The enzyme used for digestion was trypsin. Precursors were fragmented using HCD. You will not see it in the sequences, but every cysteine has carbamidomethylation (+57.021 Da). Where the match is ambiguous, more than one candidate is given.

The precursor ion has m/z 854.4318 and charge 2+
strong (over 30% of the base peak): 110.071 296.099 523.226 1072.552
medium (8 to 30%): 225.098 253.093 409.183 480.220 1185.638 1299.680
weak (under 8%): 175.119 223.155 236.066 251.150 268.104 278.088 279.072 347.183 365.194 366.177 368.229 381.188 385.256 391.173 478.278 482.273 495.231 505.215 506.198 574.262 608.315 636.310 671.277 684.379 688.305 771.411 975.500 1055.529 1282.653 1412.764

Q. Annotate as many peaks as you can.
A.
175.119	y1
385.256	y3
684.379	y6
771.411	y7
975.500	y9
1072.552	y10
1185.638	y11
1299.680	y12
1412.764	y13
296.099	b2
409.183	b3
523.226	b4
636.310	b5
368.229	y3-NH3
482.273	y4-NH3
1055.529	y10-NH3
1282.653	y12-NH3
278.088	b2-H2O
391.173	b3-H2O
505.215	b4-H2O
506.198	b4-NH3
268.104	a2
381.188	a3
495.231	a4
608.315	a5
223.155	internal HI-CO
251.150	internal HI
365.194	internal HIN
478.278	internal HINL
574.262	internal PGFSGQ
110.071	imm. H

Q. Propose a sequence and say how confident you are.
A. (carb)-DHINLPGFSGQNPLR
Estimated confidence: confident, 99%
Other contenders: none

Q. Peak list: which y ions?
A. y1, y3, y6, y7, y9, y10, y11, y12 and y13.